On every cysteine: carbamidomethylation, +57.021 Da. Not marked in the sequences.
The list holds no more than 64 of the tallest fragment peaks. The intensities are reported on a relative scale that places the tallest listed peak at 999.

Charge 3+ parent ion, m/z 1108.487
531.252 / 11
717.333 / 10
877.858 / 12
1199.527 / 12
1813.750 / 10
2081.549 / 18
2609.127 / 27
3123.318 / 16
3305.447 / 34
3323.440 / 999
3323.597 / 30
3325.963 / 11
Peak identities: y9++ at 531.252; y16++ at 877.858; y30+ at 3123.318; b6+ at 717.333; parent+ at 3323.440
Leading candidate: SIVECQPDASATPGVGTADS[Phospho]PAAPTDSRDDQK - 45% or something unlisted - 55%

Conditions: Species: Homo sapiens. Sample details: strain: HEK293T; material: cell lysate; extract: TiO2 phosphopeptide enrichment. Digestion: trypsin.